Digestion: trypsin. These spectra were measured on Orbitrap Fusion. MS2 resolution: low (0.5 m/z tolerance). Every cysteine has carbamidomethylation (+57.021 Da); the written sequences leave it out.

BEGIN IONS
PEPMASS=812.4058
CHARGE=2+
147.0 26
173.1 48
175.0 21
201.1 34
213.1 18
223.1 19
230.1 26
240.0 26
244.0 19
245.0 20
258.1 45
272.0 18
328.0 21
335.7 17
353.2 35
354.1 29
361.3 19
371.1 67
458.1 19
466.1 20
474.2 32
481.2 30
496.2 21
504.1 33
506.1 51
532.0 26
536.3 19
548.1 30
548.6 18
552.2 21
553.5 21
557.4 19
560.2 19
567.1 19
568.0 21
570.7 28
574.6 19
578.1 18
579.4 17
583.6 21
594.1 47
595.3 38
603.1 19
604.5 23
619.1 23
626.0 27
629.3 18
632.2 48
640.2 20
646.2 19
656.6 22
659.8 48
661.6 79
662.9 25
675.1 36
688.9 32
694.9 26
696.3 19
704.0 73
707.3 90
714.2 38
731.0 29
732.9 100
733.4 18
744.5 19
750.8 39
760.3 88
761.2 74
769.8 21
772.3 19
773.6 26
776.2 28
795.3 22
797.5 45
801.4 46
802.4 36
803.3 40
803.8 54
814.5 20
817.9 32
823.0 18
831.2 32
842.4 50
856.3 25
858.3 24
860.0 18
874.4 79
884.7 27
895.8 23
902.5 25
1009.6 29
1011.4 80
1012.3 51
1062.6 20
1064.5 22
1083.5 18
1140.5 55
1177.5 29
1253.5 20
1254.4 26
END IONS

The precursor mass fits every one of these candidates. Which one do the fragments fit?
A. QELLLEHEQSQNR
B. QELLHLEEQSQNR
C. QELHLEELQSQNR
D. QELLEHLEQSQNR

D. Matched b and y ions stand at 10 for A, 10 for B, 9 for C and 14 for D.

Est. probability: 99%
Peak assignments: y1 at 175.0, a2 at 230.1, b2-H2O at 240.0, b2 at 258.1, y2-NH3 at 272.0, b3-H2O at 353.2, b3 at 371.1, y4 at 504.1, y8^2 at 506.1, y9^2 at 570.7, y5 at 632.2, b6-NH3 at 733.4, y6 at 761.2, precursor-H2O^2 at 803.3, y7 at 874.4, y8 at 1011.4, y8 13C at 1012.3, y9 at 1140.5, y10 at 1253.5